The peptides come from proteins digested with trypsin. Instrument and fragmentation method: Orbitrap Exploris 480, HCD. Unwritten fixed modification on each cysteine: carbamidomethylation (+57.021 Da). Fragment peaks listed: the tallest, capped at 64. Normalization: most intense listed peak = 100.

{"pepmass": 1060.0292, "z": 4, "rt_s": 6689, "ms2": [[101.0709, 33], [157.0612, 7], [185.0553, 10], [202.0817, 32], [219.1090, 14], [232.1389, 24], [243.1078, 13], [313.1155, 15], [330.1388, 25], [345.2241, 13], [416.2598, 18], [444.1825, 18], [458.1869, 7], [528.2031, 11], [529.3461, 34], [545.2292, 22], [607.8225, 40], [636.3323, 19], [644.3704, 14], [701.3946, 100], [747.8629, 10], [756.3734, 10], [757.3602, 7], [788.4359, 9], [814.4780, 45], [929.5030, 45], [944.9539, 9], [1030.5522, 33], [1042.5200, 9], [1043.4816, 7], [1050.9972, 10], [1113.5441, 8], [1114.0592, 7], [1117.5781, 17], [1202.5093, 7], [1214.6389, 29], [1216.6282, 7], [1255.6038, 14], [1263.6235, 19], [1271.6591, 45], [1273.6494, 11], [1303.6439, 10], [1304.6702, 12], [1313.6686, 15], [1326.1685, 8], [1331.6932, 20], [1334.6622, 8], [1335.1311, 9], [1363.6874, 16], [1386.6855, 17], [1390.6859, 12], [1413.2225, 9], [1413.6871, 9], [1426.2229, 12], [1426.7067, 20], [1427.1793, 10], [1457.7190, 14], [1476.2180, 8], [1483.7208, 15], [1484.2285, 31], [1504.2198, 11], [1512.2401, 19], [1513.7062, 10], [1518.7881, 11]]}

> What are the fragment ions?
y2 +GR 232.1389 | y3 +L 345.2241 | y4 +A 416.2598 | y5 +L 529.3461 | y6 +D 644.3704 | y7 +G 701.3946 | y8 +L 814.4780 | y9 +D 929.5030 | y10 +T 1030.5522 | y11 +S 1117.5781 | y12 +P 1214.6389 | y12++ 607.8225 | y13 +G 1271.6591 | y13++ 636.3323 | y14 +D 1386.6855 | y15 +A 1457.7190 | y25++ 1263.6235 | y27++ +TV 1363.6874 | y28++ +V 1413.2225 | b2 +SN 202.0817 | b3 +Q 330.1388 | b4 +N 444.1825 | b5 +T 545.2292 | b13++ 756.3734 | b20++ 1113.5441 | b25++ 1390.6859 | b26++ +A 1426.2229 | b27++ +D 1483.7208 | b28++ +G 1512.2401 | b2-NH3 185.0553 | b3-NH3 313.1155 | b5-NH3 528.2031 | b13-NH3++ 747.8629 | int(NQ) 243.1078 | int(DEVN) 458.1869 | imm. Q 101.0709 | b27++ 13C 1484.2285

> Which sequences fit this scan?
SNQNTCVNQRPLVTVGDEVNRGDILADGPSTDLGDLALGR
Confidence in the match: 99%